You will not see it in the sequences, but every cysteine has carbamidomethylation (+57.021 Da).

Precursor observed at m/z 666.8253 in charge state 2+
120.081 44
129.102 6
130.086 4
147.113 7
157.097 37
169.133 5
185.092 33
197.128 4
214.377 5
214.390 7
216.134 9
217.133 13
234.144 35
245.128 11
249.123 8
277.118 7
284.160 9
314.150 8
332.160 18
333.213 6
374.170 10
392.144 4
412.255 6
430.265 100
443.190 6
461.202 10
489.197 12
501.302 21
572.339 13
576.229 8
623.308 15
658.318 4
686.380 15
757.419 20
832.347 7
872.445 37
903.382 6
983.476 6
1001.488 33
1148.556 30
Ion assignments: 147.113 -> y(1) +K | 234.144 -> y(2) +S | 333.213 -> y(3) +V | 430.265 -> y(4) +P | 501.302 -> y(5) +A | 572.339 -> y(6) +A | 686.380 -> y(7) +N | 757.419 -> y(8) +A | 872.445 -> y(9) +D | 1001.488 -> y(10) +E | 1148.556 -> y(11) +F | 623.308 -> y(12)^2 +P | 185.092 -> b(2) +SP | 332.160 -> b(3) +F | 461.202 -> b(4) +E | 576.229 -> b(5) +D | 832.347 -> b(8) +ANA | 903.382 -> b(9) +A | 129.102 -> y(1)-H2O | 130.086 -> y(1)-NH3 | 216.134 -> y(2)-H2O | 412.255 -> y(4)-H2O | 983.476 -> y(10)-H2O | 314.150 -> b(3)-H2O | 443.190 -> b(4)-H2O | 157.097 -> a(2) | 169.133 -> internal PV-CO | 197.128 -> internal PV | 217.133 -> internal PF-CO | 245.128 -> internal PF | 249.123 -> internal FE-CO | 277.118 -> internal FE | 284.160 -> internal PVS | 374.170 -> internal PFE | 392.144 -> internal FED | 489.197 -> internal PFED | 120.081 -> imm(F)
Top hit: SPFEDANAAPVSK
Est. probability: 99%
Other contenders: nothing close
PTMs: none
Mass error: +0.2 ppm
Neutral mass: 1331.636 Da

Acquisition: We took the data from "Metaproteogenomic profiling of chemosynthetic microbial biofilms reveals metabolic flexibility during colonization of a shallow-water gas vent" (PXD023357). Recorded for this sample: organism: microbial mat metagenome (Epsilon- and Gammaproteobacteria); material: filamentous microbial biofilm; setting: shallow-water marine gas vent, about 3 m depth; extract: total protein, Laemmli buffer and urea, in-gel trypsin digest; method: label-free nanoLC-MS/MS, C18, Q Exactive HF, data-dependent acquisition. Enzyme: trypsin.